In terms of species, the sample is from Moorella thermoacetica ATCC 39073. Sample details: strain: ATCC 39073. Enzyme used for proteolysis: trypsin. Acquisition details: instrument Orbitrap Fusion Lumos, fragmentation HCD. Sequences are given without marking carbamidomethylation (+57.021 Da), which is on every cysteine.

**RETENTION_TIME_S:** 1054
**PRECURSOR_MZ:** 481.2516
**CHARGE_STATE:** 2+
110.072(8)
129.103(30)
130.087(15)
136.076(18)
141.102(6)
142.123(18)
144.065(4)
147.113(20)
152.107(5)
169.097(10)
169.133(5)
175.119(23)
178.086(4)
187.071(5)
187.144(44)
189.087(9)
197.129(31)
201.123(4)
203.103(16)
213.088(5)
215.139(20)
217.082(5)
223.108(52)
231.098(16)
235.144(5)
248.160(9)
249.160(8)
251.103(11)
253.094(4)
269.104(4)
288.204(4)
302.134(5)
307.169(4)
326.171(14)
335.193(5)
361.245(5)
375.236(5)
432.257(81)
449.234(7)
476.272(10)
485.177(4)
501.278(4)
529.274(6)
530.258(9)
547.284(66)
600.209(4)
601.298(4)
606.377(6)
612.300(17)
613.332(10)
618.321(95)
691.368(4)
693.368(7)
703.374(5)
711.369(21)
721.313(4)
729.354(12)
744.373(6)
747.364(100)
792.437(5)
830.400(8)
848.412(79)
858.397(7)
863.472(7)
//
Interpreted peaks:
m/z 175.119: y1 +R
m/z 288.204: y2 +I
m/z 375.236: y3 +S
m/z 432.257: y4 +G
m/z 547.284: y5 +N[Deamidated]
m/z 618.321: y6 +A
m/z 747.364: y7 +E
m/z 848.412: y8 +T
m/z 215.139: b2 +IT
m/z 529.274: y5-18
m/z 530.258: y5-17
m/z 601.298: y6-17
m/z 729.354: y7-18
m/z 830.400: y8-18
m/z 197.129: b2-18
m/z 326.171: b3-18
m/z 187.144: a2
m/z 187.071: internal-AN[Deamidated]
m/z 201.123: internal-SI
m/z 203.103: internal-TE-28
m/z 213.088: internal-TE-18
m/z 231.098: internal-TE
m/z 302.134: internal-TEA
Best candidate: ITEAN[Deamidated]GSIR
Confidence: 99%
Calculated monoisotopic mass: 960.4876 Da; Precursor mass error: +1.1 ppm; Intensity explained: 62%; Order not shown by the fragments: none